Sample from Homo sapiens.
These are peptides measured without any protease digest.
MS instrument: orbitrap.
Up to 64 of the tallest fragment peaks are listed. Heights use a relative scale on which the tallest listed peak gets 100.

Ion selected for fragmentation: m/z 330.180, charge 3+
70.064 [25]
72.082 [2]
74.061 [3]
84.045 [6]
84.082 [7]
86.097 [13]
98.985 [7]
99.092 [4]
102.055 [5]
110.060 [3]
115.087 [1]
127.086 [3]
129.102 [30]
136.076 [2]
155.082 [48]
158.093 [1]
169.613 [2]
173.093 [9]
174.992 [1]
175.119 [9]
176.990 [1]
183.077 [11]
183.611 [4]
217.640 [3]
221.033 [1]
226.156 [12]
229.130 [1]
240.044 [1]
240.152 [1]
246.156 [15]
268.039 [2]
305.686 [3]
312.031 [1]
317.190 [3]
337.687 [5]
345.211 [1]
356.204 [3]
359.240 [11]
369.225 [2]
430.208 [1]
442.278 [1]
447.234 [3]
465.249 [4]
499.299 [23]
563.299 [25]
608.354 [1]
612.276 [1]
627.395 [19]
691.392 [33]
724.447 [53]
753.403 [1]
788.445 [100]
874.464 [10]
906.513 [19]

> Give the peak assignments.
175.12 y1
246.16 y2
359.24 y3
563.30 y5
691.39 y6
788.45 y7
158.09 y1-NH3
229.13 y2-NH3
442.28 y4-CH4SO
499.30 y5-CH4SO
627.40 y6-CH4SO
337.69 y6-NH3++
724.45 y7-CH4SO
183.08 b2-H2O
465.25 b5-H2O
612.28 b6-H2O
102.06 a1
173.09 a2
226.16 internal-PK
70.06 P immonium
84.05 E-H2O immonium
84.08 K-NH3 immonium
86.10 L/I immonium

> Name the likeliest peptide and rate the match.
EAPKGM[Oxidation]LAR (0.99)

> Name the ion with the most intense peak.
The peak at m/z 788.445 is assigned to y7, which represents the last 7 residues (PKGMLAR), charge 1+.

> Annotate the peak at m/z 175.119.
m/z 175.119 = y1; the last residue (R), charge 1+.

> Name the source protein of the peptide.
Rho GDP-dissociation inhibitor 1 (ARHGDIA, P52565), residues 164 to 172 (shared; other genes: 1).

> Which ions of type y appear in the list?
y1, y2, y3, y5, y6 and y7.